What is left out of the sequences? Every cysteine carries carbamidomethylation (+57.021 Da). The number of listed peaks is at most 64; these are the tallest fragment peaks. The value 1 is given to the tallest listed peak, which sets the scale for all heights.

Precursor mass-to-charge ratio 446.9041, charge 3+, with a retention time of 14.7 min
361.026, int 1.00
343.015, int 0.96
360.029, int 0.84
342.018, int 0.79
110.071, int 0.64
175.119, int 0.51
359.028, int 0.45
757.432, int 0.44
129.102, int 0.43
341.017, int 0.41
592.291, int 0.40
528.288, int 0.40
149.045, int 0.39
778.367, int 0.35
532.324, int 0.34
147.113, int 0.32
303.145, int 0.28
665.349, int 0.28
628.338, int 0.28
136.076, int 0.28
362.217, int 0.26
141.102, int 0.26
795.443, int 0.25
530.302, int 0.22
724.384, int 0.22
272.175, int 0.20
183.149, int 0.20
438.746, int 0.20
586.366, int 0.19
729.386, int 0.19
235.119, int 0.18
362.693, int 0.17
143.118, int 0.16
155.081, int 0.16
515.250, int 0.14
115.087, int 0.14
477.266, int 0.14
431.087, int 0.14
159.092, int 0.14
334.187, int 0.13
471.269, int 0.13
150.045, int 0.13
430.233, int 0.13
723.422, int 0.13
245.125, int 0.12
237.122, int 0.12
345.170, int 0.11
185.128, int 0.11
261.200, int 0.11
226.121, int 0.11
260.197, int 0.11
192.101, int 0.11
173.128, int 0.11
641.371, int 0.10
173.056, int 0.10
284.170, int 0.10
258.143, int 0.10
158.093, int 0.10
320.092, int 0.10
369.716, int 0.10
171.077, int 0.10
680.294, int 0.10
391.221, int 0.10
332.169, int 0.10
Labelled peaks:
147.11 y1 +K
284.17 y2 +H
665.35 y5 +PHF
173.06 b2 +N(+0.98)G
320.09 b3 +M(+15.99)
129.10 y1-H2O
110.07 Imm-H
Proposed peptide: N(+0.98)GM(+15.99)ILKPHFHK (tentative, 45%)
Neutral mass: 1337.690 Da

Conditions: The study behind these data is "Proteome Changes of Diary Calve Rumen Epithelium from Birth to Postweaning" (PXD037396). The sample was sourced from Bos taurus. The peptides come from proteins digested with trypsin. Spectra were recorded on Q Exactive HF using HCD fragmentation.